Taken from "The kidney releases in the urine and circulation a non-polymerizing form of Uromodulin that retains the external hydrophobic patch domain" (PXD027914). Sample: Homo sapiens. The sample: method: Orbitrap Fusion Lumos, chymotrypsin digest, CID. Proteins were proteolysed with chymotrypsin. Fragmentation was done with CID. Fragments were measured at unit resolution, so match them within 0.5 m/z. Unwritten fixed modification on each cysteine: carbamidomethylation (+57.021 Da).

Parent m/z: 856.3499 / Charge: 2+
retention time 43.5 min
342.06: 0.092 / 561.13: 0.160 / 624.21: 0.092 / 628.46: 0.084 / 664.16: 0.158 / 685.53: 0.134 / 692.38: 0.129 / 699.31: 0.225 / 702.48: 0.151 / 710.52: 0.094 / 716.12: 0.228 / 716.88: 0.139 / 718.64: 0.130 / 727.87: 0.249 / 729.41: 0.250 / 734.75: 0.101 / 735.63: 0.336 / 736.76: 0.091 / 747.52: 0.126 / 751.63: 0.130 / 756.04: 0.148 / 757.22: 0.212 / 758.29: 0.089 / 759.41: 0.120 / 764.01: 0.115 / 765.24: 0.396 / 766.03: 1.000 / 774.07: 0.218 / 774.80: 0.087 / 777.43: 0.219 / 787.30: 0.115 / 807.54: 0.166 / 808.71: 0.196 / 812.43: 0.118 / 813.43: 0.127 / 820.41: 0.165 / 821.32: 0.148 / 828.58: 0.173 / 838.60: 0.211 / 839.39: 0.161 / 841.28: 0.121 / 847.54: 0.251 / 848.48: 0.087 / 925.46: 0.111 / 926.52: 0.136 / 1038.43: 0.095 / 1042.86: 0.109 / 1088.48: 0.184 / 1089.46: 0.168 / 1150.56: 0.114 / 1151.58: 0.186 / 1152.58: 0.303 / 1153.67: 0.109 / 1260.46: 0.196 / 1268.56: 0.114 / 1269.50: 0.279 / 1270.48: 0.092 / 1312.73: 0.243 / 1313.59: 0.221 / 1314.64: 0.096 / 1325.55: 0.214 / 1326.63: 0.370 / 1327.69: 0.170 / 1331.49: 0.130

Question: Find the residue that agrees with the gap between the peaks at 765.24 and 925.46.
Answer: Delta = 160.22; match: cysteine (C) with carbamidomethylation (residue mass 160.03).

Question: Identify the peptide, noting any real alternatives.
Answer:
- KYQEDTCYGDAGSAF	99%

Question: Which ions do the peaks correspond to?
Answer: {"y7": 624.21, "b5": 664.16, "b6": 765.24, "y8": 787.30, "parent-H2O++": 847.54, "b7": 925.46, "b8": 1088.48, "b10": 1260.46, "b11": 1331.49}